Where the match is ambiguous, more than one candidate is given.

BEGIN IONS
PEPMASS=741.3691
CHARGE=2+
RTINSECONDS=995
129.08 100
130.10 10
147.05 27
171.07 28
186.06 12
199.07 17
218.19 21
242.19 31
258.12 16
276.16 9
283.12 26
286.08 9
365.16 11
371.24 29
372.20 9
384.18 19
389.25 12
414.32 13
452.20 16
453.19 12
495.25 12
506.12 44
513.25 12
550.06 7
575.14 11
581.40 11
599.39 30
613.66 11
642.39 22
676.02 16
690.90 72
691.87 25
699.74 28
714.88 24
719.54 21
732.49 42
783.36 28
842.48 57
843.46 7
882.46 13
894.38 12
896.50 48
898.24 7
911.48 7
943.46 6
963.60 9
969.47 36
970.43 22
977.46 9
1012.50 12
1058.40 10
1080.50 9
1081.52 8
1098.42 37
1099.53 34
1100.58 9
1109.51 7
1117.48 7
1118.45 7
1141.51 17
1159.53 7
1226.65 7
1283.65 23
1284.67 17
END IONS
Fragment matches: 147.05 = y1 +K, 218.19 = y2 +A, 365.16 = y3 +F, 452.20 = y4 +S, 581.40 = y5 +E, 783.36 = y7 +AM, 882.46 = y8 +V, 969.47 = y9 +S, 1098.42 = y10 +E, 550.06 = y10^2, 1226.65 = y11 +K, 1283.65 = y12 +G, 642.39 = y12^2, 690.90 = y13^2 +P, 199.07 = b2 +TP, 384.18 = b4 +GK, 513.25 = b5 +E, 1117.48 = b11, 129.08 = y1-H2O, 1080.50 = y10-H2O, 495.25 = b5-H2O, 1012.50 = b10-H2O, 171.07 = a2, 732.49 = precursor-H2O^2, 970.43 = y9 13C, 1284.67 = y12 13C
Call: TPGKESVAMESFAK - confident, 99%
PTMs: none; Calculated mass: 1480.7232 Da; Precursor mass error: +0.3 ppm; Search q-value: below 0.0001; Residues whose order the peaks leave open: A8-M9

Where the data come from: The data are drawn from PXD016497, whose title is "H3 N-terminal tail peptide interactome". Organism of origin: Xenopus laevis. Conditions of this sample: material: egg extract; extract: biotinylated H3.3 N-terminal tail peptide pull-down, streptavidin beads. Enzymatic digestion was performed using trypsin. These are HCD spectra acquired on Orbitrap Fusion. Fragment m/z values are accurate only to about 0.5.